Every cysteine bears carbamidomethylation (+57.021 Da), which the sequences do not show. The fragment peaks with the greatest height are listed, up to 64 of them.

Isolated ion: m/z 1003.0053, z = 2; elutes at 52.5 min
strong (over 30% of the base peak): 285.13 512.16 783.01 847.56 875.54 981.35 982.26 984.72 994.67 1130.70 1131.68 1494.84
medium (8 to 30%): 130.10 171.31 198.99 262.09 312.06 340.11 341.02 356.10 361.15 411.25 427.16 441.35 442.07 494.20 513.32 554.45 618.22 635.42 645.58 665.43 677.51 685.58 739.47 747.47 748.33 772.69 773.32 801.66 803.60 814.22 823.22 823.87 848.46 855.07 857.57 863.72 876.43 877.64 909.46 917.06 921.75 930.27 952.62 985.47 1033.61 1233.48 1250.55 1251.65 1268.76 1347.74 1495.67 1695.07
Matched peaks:
262.09  y2
361.15  y3
645.58  y6
1033.61  y10
1130.70  y11
747.47  y14^2
783.01  y15^2
847.56  y16^2
952.62  y18^2
198.99  b2
312.06  b3
441.35  b4
512.16  b5
875.54  b8
823.22  b16^2
930.27  b18^2
130.10  y1-NH3
1250.55  y12-NH3
494.20  b5-H2O
857.57  b8-H2O
171.31  a2
513.32  b5+i
876.43  b8+i
First choice: TPIEAPEHPPGSFANVVDK
Assignment confidence: very high
Competing matches: -
Molecular formula: C90H137N23O29; Calculated mass: 2003.9953 Da; Precursor mass error: +0.4 ppm; Explained intensity: 37%; Cleavages seen: 11 of 18; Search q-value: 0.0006; Measured neutral mass: 2003.996 Da

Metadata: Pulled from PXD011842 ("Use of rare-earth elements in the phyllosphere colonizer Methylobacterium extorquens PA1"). The sample analysed here came from Methylorubrum extorquens PA1. Recorded for this sample: strain: PA1; material: bacterial cells. Proteins were digested with trypsin. The measurements used Orbitrap Fusion as the mass spectrometer and HCD for fragmentation. Fragment m/z values are accurate only to about 0.5.